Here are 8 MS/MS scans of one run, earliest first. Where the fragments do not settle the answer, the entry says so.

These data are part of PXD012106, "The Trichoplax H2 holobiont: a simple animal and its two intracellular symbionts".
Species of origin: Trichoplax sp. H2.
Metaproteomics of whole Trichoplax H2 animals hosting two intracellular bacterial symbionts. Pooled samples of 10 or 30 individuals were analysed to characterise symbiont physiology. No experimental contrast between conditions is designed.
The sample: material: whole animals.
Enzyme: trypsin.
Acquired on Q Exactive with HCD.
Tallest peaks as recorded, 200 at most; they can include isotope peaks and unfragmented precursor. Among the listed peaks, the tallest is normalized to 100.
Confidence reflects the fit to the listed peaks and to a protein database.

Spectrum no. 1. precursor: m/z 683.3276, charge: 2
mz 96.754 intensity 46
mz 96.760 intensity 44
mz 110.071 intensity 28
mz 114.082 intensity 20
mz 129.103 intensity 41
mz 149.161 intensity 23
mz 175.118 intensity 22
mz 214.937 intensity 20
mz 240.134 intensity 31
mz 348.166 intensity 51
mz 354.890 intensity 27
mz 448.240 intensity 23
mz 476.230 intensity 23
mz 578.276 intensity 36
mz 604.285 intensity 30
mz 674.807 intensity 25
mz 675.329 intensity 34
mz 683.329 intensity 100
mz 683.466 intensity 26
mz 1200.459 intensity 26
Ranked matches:
* (-17.03)-QVHQQAQDTTAR 0.70
Peak assignments: [(110.071, "imm(H)"), (175.118, "y1"), (348.166, "b3"), (476.230, "b4"), (578.276, "y10++"), (604.285, "b5"), (674.807, "p-NH3++"), (675.329, "b6"), (683.329, "p++")]

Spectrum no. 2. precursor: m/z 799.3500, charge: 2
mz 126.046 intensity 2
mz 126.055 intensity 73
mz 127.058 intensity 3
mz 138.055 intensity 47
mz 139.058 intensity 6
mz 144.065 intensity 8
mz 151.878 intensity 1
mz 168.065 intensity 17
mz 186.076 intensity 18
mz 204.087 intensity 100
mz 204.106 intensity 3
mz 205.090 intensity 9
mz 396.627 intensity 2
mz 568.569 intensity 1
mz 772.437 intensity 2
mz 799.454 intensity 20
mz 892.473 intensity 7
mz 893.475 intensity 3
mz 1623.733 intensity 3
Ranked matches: none found

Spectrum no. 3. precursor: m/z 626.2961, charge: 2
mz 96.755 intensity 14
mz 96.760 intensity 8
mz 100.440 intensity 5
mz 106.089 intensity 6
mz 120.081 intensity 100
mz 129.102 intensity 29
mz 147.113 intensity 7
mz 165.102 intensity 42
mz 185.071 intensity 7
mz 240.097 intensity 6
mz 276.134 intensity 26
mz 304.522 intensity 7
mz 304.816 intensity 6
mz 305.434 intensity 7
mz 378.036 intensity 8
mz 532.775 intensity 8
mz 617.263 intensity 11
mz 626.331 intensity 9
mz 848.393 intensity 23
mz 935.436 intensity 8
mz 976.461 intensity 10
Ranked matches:
* FQQTQDELDK 0.85
Peak assignments: [(120.081, "imm(F)"), (129.102, "y1-H2O"), (147.113, "y1"), (276.134, "b2"), (848.393, "y7"), (976.461, "y8")]

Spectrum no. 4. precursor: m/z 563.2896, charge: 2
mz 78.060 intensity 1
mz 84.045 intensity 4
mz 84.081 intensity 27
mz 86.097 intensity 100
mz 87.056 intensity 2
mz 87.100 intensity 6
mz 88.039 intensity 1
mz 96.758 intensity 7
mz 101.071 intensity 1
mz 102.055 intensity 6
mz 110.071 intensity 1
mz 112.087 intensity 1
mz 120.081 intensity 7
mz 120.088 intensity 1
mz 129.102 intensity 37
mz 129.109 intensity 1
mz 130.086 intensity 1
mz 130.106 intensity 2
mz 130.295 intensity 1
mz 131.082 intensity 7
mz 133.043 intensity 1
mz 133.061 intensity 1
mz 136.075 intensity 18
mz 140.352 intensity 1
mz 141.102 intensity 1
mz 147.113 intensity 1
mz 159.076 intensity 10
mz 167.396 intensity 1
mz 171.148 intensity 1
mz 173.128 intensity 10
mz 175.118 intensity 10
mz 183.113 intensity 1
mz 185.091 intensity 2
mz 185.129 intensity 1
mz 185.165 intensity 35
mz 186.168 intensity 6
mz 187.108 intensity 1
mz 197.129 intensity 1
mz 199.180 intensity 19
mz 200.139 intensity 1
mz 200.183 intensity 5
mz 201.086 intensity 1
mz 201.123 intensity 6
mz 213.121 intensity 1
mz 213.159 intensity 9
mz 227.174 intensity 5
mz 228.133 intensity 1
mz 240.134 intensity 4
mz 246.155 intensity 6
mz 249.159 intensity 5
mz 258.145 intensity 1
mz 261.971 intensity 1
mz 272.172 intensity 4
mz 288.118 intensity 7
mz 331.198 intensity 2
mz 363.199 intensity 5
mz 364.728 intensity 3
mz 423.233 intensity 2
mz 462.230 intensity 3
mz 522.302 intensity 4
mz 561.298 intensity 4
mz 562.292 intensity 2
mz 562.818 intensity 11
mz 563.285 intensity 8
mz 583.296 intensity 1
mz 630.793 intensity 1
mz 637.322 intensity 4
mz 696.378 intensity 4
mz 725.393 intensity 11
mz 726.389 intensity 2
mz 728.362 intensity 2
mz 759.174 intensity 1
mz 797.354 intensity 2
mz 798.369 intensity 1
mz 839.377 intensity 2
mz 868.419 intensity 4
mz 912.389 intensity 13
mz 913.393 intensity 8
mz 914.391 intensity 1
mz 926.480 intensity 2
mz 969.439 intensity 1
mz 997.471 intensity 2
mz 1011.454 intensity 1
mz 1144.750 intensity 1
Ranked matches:
* KEGDLGFFGR 0.65
Peak assignments: [(84.045, "imm(E-H2O)"), (84.081, "imm(K-NH3)"), (86.097, "imm(L/I)"), (87.100, "imm(L/I) isotope"), (88.039, "imm(D)"), (102.055, "imm(E)"), (112.087, "imm(R-NH3)"), (120.081, "imm(F)"), (175.118, "y1"), (240.134, "b2-H2O"), (258.145, "b2"), (563.285, "p++"), (583.296, "y5"), (696.378, "y6"), (868.419, "y8"), (997.471, "y9")]
Further peaks fit a co-eluting peptide: IVDC(+57.02)DVFTR (2+, m/z 562.77): b2 213.159, y3 423.233, y4 522.302, y6 797.354, y7 912.389, y8 1011.454

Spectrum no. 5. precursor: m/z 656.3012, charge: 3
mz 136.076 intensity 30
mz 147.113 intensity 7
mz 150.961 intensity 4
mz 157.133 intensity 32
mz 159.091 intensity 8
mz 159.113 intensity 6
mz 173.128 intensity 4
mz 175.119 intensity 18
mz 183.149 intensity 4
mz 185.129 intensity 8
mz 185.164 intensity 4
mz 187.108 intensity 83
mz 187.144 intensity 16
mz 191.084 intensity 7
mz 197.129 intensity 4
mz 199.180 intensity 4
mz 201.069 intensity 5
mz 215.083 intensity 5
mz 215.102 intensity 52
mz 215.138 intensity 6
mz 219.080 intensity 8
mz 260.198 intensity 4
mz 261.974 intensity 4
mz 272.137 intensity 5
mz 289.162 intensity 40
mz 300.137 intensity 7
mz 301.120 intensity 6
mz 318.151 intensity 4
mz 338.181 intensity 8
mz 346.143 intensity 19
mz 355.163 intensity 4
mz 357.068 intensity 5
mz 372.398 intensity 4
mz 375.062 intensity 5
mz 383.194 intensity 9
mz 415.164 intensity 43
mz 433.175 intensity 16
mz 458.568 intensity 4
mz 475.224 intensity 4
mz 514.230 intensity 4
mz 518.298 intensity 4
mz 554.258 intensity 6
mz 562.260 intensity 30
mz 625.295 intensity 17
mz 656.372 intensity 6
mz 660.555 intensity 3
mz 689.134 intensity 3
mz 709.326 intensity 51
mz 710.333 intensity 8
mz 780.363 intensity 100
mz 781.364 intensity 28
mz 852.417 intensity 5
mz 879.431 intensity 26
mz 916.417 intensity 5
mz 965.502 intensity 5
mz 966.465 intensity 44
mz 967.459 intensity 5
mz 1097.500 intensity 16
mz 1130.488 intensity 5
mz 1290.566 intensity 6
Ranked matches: none found

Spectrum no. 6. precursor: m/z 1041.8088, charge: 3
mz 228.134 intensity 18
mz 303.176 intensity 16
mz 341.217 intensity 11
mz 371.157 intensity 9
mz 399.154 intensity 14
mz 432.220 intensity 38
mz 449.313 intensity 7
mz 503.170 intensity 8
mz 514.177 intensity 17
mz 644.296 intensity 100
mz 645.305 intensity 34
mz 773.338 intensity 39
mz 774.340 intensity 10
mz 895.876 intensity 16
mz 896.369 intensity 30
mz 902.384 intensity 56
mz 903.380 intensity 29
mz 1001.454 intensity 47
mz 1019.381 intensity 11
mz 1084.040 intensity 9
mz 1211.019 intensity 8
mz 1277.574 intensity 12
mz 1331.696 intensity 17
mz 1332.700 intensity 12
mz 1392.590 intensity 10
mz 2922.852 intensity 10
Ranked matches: unknown
Seems to contain ions of: LNLADKYVGVEEPDGEDFEVEEPDEGAR (3+, m/z 1041.14): b2 228.134, y3 303.176, b3 341.217, y4 432.220, y6 644.296, y7 773.338, y8 902.384, y9 1001.454, y12 1392.590

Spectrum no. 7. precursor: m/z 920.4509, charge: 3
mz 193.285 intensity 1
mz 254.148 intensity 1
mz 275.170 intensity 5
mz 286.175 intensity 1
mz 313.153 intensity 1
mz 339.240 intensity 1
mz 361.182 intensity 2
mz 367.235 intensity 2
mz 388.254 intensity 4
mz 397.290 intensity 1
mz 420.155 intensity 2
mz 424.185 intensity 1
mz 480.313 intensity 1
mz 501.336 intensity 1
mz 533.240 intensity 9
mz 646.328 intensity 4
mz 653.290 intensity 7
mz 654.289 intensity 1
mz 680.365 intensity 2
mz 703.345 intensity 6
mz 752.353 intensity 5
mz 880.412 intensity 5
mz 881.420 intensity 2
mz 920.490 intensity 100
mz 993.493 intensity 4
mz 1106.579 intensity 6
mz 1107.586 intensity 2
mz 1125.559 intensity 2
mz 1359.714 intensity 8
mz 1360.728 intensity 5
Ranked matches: unidentified

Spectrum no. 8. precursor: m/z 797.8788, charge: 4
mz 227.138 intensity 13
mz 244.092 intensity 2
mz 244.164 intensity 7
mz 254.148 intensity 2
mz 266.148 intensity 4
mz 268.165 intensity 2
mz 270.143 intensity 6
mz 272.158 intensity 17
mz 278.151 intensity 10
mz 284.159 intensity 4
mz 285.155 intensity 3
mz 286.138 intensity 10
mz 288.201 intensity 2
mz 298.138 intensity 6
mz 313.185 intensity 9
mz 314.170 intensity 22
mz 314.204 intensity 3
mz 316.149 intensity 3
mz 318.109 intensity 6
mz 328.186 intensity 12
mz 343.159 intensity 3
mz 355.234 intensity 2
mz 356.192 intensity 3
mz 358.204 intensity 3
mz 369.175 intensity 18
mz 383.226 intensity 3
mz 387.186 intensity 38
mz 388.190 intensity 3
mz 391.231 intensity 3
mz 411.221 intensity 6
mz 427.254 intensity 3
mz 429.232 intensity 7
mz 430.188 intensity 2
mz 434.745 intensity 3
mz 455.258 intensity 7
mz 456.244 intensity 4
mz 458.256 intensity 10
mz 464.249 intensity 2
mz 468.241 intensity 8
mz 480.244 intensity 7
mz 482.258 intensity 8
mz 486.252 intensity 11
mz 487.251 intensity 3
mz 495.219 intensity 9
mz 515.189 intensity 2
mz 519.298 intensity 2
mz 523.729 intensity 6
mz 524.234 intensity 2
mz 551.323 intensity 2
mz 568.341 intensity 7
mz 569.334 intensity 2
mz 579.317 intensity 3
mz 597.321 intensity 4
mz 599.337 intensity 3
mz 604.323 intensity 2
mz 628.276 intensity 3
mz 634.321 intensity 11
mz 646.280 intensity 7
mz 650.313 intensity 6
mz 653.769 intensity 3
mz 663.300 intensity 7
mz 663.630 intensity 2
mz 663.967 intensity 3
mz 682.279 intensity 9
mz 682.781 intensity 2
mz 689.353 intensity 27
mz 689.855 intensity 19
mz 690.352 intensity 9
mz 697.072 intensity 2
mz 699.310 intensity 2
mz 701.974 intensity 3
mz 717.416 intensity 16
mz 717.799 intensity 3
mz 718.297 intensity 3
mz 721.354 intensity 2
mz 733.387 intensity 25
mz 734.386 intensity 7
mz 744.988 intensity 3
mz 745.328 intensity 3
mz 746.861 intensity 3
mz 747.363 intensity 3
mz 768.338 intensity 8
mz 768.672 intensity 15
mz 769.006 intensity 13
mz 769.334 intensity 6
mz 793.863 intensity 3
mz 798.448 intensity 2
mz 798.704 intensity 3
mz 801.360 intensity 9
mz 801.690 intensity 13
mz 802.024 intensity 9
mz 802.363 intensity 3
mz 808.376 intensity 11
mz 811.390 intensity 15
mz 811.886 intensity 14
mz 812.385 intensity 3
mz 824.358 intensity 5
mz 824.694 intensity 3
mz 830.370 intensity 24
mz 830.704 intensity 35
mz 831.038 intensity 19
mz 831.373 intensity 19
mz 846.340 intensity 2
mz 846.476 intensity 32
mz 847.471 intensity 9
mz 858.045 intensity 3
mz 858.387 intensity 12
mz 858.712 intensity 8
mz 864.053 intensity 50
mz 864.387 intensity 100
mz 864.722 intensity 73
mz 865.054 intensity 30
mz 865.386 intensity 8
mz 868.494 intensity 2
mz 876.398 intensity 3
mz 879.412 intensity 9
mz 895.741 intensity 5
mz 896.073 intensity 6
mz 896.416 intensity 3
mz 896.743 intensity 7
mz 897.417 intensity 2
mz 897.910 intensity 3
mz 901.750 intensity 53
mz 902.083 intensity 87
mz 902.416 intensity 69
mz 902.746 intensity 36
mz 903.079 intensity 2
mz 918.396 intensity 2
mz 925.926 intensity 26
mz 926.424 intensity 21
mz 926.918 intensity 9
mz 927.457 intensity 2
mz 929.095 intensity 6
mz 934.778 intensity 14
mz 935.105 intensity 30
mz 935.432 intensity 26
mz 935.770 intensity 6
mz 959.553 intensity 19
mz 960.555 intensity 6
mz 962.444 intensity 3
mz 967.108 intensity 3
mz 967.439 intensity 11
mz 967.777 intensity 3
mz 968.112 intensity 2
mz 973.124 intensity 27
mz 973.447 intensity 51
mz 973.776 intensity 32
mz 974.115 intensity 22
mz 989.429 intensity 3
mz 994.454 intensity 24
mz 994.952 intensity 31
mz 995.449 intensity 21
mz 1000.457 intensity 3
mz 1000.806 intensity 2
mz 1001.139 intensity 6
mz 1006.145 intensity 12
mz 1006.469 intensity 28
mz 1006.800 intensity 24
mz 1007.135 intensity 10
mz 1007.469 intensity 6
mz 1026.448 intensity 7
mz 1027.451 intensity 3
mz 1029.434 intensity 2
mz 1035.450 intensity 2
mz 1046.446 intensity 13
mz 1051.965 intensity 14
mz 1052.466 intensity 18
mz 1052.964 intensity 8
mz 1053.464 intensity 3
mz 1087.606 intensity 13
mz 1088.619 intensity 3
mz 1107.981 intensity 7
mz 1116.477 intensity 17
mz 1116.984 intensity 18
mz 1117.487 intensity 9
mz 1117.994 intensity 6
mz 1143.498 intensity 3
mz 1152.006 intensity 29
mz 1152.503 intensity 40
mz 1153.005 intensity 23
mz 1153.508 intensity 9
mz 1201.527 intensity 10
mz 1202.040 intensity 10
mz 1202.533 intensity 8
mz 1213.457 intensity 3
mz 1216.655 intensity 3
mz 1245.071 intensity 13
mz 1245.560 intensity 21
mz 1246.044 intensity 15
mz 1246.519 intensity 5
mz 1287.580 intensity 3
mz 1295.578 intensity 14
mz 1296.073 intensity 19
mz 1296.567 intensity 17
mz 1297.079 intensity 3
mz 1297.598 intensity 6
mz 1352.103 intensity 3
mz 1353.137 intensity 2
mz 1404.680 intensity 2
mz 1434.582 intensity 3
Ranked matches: unknown